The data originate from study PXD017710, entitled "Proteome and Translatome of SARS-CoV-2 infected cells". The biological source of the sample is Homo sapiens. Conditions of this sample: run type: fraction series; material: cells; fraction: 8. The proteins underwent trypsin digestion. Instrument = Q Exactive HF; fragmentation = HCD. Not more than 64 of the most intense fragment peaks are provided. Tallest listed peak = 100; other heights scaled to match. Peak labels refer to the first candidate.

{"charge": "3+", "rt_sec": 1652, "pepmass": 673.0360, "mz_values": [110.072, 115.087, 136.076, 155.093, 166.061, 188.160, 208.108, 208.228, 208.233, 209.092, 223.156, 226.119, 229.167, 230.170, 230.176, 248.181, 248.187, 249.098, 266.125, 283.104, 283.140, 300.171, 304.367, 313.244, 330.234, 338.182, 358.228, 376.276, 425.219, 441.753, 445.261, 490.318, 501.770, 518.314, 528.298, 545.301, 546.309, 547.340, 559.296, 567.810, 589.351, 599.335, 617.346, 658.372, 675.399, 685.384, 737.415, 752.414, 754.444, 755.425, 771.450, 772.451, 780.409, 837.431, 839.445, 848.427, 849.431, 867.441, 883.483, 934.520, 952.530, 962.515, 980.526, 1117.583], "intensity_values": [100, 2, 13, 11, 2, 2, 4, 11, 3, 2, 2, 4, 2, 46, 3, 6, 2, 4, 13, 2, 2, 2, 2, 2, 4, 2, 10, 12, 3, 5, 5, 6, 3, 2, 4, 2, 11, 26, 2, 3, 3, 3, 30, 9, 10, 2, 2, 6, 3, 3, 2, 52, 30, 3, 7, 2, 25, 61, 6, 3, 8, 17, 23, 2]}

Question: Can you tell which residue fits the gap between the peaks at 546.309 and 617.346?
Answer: Delta = 71.037; match: alanine (A) (residue mass 71.037).

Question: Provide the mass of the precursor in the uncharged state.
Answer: M = (m/z − 1.00728) × 3 = 2016.086 Da.

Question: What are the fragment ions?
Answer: 376.276 y1; 490.318 y2; 547.340 y3; 675.399 y4; 772.451 y5; 358.228 b1; 445.261 b2; 546.309 b3; 617.346 b4; 780.409 b5; 867.441 b6; 980.526 b7; 1117.583 b8; 559.296 b8++; 658.372 y4-NH3; 755.425 y5-NH3; 883.483 y6-NH3; 528.298 b3-H2O; 599.335 b4-H2O; 849.431 b6-H2O; 962.515 b7-H2O; 330.234 a1; 518.314 a3; 589.351 a4; 752.414 a5; 839.445 a6; 952.530 a7; 226.119 int. QP; 266.125 int. HQ; 283.140 int. PQG; 338.182 int. SLH; 110.072 Imm-H; 136.076 Imm-Y; 230.170 whole tag

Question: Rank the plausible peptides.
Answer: [TMT6plex]-QSTAYSLHQPQGNK[TMT6plex]
How sure: 0.99

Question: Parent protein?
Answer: Arf-GAP with SH3 domain, ANK repeat and PH domain-containing protein 2 (ASAP2, O43150), residues 289 to 302.

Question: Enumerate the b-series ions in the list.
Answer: b1, b2, b3, b4, b5, b6, b7 and b8.